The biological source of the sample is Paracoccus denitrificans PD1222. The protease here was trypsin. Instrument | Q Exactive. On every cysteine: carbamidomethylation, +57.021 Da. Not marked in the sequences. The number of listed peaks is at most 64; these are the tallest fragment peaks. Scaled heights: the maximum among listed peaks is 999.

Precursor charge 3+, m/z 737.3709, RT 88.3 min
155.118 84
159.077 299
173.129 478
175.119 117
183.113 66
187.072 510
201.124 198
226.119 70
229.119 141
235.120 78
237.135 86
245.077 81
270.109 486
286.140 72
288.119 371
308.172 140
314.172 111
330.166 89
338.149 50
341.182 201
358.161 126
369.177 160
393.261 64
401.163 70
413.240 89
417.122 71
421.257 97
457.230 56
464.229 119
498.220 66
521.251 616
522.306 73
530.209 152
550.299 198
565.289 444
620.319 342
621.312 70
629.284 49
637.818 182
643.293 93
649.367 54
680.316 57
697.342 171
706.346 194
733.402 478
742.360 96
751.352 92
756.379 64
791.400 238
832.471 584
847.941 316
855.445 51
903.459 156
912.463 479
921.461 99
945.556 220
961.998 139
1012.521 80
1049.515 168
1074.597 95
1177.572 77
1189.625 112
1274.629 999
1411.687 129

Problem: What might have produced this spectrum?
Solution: GETVEIAVHPQGAGLADFGWR
Certainty: 99%
Competing matches: none found

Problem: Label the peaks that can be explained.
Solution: 175.119 [y(1) +R] | 565.289 [y(4) +FGW] | 680.316 [y(5) +D] | 751.352 [y(6) +A] | 921.461 [y(8) +GL] | 1049.515 [y(10) +GA] | 1177.572 [y(11) +Q] | 1274.629 [y(12) +P] | 637.818 [y(12)++] | 1411.687 [y(13) +H] | 706.346 [y(13)++] | 791.400 [y(15)++ +AV] | 847.941 [y(16)++ +I] | 912.463 [y(17)++ +E] | 961.998 [y(18)++ +V] | 1012.521 [y(19)++ +T] | 187.072 [b(2) +GE] | 288.119 [b(3) +T] | 697.342 [y(13)-H2O++] | 270.109 [b(3)-H2O] | 369.177 [b(4)-H2O] | 498.220 [b(5)-H2O] | 159.077 [a(2)] | 173.129 [int(TV-CO)] | 183.113 [int(TV-H2O)] | 201.124 [int(TV)] | 226.119 [int(PQ)] | 229.119 [int(VE)] | 235.120 [int(HP)] | 237.135 [int(VH)] | 308.172 [int(AVH)] | 314.172 [int(EIA)] | 330.166 [int(ETV)] | 413.240 [int(VEIA)] | 421.257 [int(IAVH)]
Probably mixed in: GDIDEIVLVGGMTR, 2+, precursor 737.88. Ions: 286.140 [b(3)] | 464.229 [y(4)] | 521.251 [y(5)] | 530.209 [b(5)] | 620.319 [y(6)] | 643.293 [b(6)] | 733.402 [y(7)] | 742.360 [b(7)] | 832.471 [y(8)] | 855.445 [b(8)] | 945.556 [y(9)] | 1074.597 [y(10)] | 1189.625 [y(11)]